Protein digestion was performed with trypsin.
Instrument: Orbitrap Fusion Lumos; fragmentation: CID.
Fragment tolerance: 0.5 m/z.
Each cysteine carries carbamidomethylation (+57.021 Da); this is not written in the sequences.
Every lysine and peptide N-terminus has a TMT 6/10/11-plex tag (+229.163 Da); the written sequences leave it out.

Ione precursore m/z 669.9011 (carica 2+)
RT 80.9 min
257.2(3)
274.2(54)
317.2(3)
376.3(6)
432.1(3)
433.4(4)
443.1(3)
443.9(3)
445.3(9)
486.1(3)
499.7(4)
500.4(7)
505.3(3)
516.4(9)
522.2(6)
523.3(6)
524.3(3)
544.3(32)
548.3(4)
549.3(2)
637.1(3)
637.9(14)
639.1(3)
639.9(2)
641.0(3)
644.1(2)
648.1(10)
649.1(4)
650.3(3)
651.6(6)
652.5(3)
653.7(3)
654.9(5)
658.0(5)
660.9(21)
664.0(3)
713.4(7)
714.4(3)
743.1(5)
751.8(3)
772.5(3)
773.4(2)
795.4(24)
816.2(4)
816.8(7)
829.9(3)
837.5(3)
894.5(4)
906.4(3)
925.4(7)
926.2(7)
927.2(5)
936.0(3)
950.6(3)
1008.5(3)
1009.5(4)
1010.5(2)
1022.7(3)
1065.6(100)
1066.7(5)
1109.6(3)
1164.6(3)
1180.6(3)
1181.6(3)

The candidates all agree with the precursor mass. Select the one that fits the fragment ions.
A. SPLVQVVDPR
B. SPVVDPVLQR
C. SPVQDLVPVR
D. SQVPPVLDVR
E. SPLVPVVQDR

Candidate D: SQVPPVLDVR.

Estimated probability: 99%
Fragment matches:
257.2  y2-NH3
274.2  y2
317.2  b1
445.3  b2
516.4  a3
544.3  b3
660.9  p-H2O++
795.4  y7
837.5  b6
894.5  y8
950.6  b7
1022.7  y9
1065.6  b8
1066.7  b8 isotope
1164.6  b9